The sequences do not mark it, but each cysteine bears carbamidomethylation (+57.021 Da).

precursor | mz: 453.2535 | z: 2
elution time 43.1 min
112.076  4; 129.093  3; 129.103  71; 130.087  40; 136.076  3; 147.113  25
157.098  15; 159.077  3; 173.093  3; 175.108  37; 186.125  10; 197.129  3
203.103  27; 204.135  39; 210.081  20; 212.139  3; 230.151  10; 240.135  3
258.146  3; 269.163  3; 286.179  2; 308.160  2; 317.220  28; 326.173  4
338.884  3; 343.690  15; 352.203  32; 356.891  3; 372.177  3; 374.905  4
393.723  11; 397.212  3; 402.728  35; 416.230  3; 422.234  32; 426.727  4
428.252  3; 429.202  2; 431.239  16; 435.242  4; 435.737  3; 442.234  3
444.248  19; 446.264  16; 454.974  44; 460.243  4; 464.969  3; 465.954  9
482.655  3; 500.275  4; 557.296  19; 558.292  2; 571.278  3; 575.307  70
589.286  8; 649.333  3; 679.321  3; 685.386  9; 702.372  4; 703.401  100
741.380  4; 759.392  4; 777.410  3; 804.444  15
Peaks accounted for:
147.113: y1 +K
204.135: y2 +G
317.220: y3 +L
446.264: y4 +E
575.307: y5 +E
703.401: y6 +K
352.203: y6++
804.444: y7 +T
402.728: y7++
203.103: b2 +TT
460.243: b4 +KE
589.286: b5 +E
702.372: b6 +L
759.392: b7 +G
129.103: y1-H2O
130.087: y1-NH3
186.125: y2-H2O
428.252: y4-H2O
557.296: y5-H2O
685.386: y6-H2O
343.690: y6-NH3++
393.723: y7-H2O++
442.234: b4-H2O
571.278: b5-H2O
741.380: b7-H2O
175.108: a2
444.248: precursor-H2O++
212.139: int TK-H2O
230.151: int TK
240.135: int KE-H2O
258.146: int KE
372.177: int EEL
429.202: int EELG
500.275: int KEEL
Candidate: TTKEELGK
Probability: 0.99
Theoretical neutral mass: 904.4866 Da; Matched intensity: 77%; Backbone bonds with an ion: 7 of 7; Source protein: Phosphatase and actin regulator 2 (PHACTR2, O75167)

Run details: Derived from Homo sapiens. These are HCD spectra.